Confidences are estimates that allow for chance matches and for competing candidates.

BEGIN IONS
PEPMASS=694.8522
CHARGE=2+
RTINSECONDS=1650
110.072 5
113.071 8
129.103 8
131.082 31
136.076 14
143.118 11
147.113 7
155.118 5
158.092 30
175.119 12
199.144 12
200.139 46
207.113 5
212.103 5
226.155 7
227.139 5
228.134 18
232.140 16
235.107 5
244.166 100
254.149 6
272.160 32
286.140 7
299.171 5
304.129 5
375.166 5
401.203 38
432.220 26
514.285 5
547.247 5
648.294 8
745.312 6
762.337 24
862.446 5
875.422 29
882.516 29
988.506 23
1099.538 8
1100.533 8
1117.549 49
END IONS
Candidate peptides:
1. [Carbamidomethyl]-TIEILNTDAEGR: 55%
Precursor neutral mass: 1387.690 Da
Interpreted peaks: a1 131.082 | y1-NH3 158.092 | y1 175.119 | internal-LN-CO 200.139 | internal-LN 228.134 | y2 232.140 | a2 244.166 | b2-H2O 254.149 | b2 272.160 | b3 401.203 | y4 432.220 | b4 514.285 | y5 547.247 | y6 648.294 | y7-NH3 745.312 | y7 762.337 | y8 875.422 | y9 988.506 | y10-H2O 1099.538 | y10-H2O isotope 1100.533 | y10 1117.549

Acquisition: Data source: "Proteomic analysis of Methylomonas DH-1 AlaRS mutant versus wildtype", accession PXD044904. Source species: Methylomonas sp. Recorded for this sample: strain: DH-1; material: cells; medium: nitrate mineral salts medium with 20% methane. Peptides were produced with trypsin as the protease. How were the spectra acquired? On Q Exactive Plus, using HCD.